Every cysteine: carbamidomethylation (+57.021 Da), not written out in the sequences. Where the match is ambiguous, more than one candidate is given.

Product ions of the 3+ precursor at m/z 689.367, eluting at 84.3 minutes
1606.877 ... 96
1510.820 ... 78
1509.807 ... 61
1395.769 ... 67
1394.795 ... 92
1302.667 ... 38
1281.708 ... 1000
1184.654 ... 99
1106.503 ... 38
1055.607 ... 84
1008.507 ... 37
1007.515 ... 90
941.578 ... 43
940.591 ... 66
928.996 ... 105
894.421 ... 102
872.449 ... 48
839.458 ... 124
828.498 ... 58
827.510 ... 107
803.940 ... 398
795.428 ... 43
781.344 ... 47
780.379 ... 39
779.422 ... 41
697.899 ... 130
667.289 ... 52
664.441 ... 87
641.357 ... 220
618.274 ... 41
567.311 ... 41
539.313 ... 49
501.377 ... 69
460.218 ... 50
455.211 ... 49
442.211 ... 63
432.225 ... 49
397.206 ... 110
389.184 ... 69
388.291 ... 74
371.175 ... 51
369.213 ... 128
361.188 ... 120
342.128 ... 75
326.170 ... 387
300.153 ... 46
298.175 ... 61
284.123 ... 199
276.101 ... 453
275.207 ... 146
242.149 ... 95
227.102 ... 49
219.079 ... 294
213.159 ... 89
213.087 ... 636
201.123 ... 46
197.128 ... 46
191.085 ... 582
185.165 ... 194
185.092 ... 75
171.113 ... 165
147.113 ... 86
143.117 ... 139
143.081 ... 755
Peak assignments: y1 +K (147.113), y2 +K (275.207), y3 +I (388.291), y4 +L (501.377), y5 +Y (664.441), y7 +LY (940.591), y8 +D (1055.607), y9 +E (1184.654), y10 +P (1281.708), y10++ (641.357), y11 +L (1394.795), y11++ (697.899), y12 +D (1509.807), y13 +P (1606.877), y13++ (803.940), y14++ +A (839.458), b2 +SM (219.079), b3 +G (276.101), b4 +L (389.184), b5 +A (460.218), y13-NH3++ (795.428), b4-H2O (371.175), b5-H2O (442.211), a2 (191.085), a4 (361.188), a5 (432.225), int. GL-CO (143.117), int. GL (171.113), int. PD-CO (185.092), int. PD (213.087), int. PE (227.102), int. GLA (242.149), int. APD (284.123), int. PDL (326.170), int. PED (342.128), int. LAPD (397.206), int. DLPE (455.211), int. PEDLY (618.274), int. PDLPED (667.289), int. PEDLYY (781.344), y12 isotope (1510.820)
ID: SMGLAPDLPEDLYYLIKK 0.99
Mods: none; Chemical formula: C96H152N20O28S; Monoisotopic mass: 2065.0806 Da; Cleavages seen: 15 of 17; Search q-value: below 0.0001; Taxon: Nasonia vitripennis

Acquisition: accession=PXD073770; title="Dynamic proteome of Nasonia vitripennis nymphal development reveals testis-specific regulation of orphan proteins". The sample was sourced from Nasonia vitripennis. Digestion protease: trypsin. Instrument of acquisition: Q Exactive HF.